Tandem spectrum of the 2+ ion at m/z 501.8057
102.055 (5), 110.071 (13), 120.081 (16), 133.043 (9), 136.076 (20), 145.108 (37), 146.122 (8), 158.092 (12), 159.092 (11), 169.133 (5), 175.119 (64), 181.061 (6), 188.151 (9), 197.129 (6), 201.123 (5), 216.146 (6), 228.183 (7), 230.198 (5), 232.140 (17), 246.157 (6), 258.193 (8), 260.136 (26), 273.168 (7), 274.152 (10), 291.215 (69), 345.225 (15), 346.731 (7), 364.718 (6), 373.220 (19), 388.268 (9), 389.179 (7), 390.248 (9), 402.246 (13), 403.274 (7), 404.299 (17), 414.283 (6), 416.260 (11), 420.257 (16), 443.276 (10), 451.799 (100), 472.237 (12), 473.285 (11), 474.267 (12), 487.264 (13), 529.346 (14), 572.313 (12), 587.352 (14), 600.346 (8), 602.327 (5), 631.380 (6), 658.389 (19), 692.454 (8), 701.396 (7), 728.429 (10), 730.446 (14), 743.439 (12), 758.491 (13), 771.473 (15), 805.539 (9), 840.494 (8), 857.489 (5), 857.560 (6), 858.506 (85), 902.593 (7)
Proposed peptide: [iTRAQ4plex]-DLTIALGR
P(correct): 0.80
Other contenders: [iTRAQ4plex]-SLELAIGR 0.10
More than one sequence is compatible with the scan.
Precursor neutral mass: 1001.597 Da
Identified fragments, taking the likeliest candidate:
whole tag: 145.108
y1-NH3: 158.092
y1: 175.119
y2: 232.140
b1: 260.136
y3: 345.225
b2: 373.220
y4: 416.260
b3: 474.267
y5: 529.346
b4: 587.352
b5: 658.389
b6: 771.473

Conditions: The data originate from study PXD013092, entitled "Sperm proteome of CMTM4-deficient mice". In terms of species, the sample is from Mus musculus. Experimental condition: material: sperm; itraq mix: Cmtm4 knockout and wild type. Protein cleavage by trypsin. Instrument | Q Exactive.